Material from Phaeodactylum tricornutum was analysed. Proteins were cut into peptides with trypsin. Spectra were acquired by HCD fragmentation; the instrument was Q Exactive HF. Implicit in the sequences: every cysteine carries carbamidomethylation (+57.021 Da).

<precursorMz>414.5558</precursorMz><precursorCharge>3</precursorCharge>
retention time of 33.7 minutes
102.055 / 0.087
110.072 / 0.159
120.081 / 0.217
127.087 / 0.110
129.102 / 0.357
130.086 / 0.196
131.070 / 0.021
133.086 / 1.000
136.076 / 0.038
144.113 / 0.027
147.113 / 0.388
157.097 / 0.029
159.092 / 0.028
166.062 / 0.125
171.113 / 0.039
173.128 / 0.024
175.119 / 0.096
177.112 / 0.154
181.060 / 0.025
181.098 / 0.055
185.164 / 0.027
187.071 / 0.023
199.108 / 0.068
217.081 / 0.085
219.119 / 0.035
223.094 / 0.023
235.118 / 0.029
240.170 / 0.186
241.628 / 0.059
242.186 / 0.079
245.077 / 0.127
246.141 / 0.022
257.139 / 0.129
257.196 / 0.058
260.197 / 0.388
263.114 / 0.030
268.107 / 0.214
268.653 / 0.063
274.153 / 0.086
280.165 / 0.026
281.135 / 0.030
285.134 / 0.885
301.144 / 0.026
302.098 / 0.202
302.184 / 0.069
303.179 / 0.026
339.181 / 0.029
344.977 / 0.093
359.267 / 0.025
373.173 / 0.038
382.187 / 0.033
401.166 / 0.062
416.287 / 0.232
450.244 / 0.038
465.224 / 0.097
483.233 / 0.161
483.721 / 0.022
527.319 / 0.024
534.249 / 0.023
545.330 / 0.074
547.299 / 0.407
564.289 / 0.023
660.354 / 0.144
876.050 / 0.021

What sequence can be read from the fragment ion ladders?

Taking the precursor at m/z 414.5558 with its charge of 3+, we get a neutral mass of 1240.646 Da.

y series read C-terminus first; origin at water plus a proton (19.018):
y1 147.113: +128.095 = K
y2 260.197: +113.084 = L/I
y3 359.267: +99.070 = V
y4 416.287: +57.020 = G
y5 545.330: +129.043 = E
y6 660.354: +115.024 = D
MH+ - last y ion: 581.30 = a gap, left open

Start at 1.007 (a proton) and follow the b series from the N-terminus:
b2 285.134: +284.127 = a gap that fits F + H (order open)
b3 382.187: +97.053 = P
b4 483.233: +101.046 = T

Between the cleavages of b 483.233 and y 660.354, by the precursor mass: 99.07 = V

The steps fix <284.127>PTVDEGVLK, where a mass stands for residues that they leave open. Leu and Ile weigh the same, so both are written L.

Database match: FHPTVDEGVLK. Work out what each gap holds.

FH accounts for the 284.127 gap (calc. 284.127).
Its calculated mass is 1240.645 Da, and the precursor gives 1240.646.

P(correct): 0.99
What each peak is: 102.06 imm(E), 110.07 imm(H), 120.08 imm(F), 129.10 y1-H2O, 130.09 y1-NH3, 147.11 y1, 157.10 GV internal, 171.11 PT-CO internal, 181.10 PT-H2O internal, 187.07 EG internal, 199.11 PT internal, 217.08 DE-CO internal, 235.12 HP internal, 242.19 y2-H2O, 245.08 DE internal, 257.14 a2, 260.20 y2, 285.13 b2, 302.10 DEG internal, 359.27 y3, 382.19 b3, 401.17 VDEG internal, 416.29 y4, 465.22 b4-H2O, 483.23 b4, 527.32 y5-H2O, 545.33 y5, 564.29 b5-H2O, 660.35 y6